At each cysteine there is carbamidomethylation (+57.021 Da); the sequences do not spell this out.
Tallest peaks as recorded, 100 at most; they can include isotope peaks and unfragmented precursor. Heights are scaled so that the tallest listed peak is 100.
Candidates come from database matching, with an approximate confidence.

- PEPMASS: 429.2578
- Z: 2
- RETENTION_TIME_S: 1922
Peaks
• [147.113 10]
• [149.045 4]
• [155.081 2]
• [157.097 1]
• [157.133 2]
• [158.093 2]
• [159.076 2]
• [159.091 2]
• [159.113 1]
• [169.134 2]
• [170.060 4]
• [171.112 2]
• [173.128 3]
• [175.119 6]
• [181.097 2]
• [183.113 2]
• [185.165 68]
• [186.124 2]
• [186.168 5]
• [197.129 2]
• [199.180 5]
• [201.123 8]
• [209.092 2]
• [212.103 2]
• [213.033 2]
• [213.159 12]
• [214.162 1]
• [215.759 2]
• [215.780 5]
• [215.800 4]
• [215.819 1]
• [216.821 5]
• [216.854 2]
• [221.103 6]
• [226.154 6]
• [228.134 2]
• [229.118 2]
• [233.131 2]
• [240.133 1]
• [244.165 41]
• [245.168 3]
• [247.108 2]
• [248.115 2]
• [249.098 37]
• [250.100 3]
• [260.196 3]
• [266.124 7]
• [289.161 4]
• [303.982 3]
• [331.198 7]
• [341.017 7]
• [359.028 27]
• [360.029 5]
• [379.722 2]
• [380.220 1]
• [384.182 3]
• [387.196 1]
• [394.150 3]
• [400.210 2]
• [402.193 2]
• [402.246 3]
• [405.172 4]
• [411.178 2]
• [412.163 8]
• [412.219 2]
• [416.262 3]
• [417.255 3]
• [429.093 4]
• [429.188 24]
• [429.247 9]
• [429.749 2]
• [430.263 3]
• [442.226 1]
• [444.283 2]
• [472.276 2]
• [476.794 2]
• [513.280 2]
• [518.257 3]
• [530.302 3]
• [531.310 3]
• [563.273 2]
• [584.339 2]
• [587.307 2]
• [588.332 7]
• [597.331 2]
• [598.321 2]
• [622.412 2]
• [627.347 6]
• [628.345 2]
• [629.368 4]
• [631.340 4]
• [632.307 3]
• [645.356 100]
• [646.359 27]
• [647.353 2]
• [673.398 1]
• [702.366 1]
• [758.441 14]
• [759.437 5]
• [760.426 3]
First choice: VIGGSLSPK - 99%
Molecular formula: C38H68N10O12 | Precursor mass error: -0.9 ppm | Share of listed intensity explained: 52% | Measured neutral mass: 856.501 Da | Residues the ladder does not order: G4-S5
Fragment ions: y(1) = 147.113, internal IG = 171.112, internal SL-CO = 173.128, internal SL-H2O = 183.113, a(2) = 185.165, a(2) isotope = 186.168, internal SL = 201.123, b(2) = 213.159, b(2) isotope = 214.162, y(2)-H2O = 226.154, internal IGG = 228.134, y(2) = 244.165, y(2) isotope = 245.168, y(3) = 331.198, y(8)^2 = 379.722, y(4) = 444.283, y(6) = 588.332, y(7)-H2O = 627.347, y(7)-H2O isotope = 628.345, y(7) = 645.356, y(7) isotope = 646.359, y(8) = 758.441

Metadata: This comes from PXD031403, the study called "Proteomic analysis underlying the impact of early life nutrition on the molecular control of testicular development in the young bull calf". The sample was taken from Bos taurus. Sample details: material: testes parenchyma. Digestion was done with trypsin. The mass spectrometer used was Q Exactive, with HCD as the fragmentation method.